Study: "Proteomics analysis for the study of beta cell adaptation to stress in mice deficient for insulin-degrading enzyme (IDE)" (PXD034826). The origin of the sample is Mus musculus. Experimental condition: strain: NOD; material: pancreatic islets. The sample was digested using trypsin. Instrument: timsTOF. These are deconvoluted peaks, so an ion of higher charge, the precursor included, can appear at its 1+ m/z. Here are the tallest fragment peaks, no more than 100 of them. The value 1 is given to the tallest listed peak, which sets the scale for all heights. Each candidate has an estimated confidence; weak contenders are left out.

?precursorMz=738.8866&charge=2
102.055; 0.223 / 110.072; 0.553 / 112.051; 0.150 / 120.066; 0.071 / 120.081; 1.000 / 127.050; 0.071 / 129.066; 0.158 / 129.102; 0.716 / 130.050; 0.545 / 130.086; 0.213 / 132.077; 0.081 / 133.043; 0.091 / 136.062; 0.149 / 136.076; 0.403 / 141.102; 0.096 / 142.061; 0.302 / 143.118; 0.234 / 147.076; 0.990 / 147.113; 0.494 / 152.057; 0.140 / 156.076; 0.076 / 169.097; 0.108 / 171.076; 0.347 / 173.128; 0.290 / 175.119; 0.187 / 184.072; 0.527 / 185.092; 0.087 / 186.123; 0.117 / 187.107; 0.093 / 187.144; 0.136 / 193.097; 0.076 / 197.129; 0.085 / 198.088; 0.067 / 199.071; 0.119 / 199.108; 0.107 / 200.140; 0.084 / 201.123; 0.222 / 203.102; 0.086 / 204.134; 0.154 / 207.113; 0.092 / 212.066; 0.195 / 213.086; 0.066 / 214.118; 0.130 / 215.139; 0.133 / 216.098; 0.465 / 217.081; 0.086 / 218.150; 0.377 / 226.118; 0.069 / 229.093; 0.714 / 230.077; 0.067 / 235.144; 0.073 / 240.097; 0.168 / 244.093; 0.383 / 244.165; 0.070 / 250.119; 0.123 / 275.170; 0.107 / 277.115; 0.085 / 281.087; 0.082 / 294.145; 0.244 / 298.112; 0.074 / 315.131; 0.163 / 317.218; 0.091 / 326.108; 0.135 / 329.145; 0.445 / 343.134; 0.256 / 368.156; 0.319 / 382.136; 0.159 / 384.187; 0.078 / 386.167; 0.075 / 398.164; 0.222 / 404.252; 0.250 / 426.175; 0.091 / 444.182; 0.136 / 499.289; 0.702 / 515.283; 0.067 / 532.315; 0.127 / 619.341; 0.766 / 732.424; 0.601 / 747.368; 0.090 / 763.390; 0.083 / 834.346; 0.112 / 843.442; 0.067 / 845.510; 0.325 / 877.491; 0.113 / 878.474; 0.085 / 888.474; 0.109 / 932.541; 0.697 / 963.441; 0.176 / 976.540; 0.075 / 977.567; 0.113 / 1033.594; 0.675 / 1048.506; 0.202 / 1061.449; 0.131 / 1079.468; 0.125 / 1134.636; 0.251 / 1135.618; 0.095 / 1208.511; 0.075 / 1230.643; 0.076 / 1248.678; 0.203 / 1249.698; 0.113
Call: [+57.0215]-GNNTTSLLSQSVAK [moderate, 65%]; another sequence or form [very weak, 35%]
Identified fragments: 129.102 y1-H2O, 130.086 y1-NH3, 147.113 y1, 200.140 y2-H2O, 201.123 y2-NH3, 212.066 b2-NH3, 218.150 y2, 229.093 b2, 317.218 y3, 326.108 b3-NH3, 343.134 b3, 404.252 y4, 426.175 b4-H2O, 444.182 b4, 515.283 y5-NH3, 619.341 y6, 732.424 y7, 845.510 y8, 932.541 y9, 1033.594 y10, 1134.636 y11, 1248.678 y12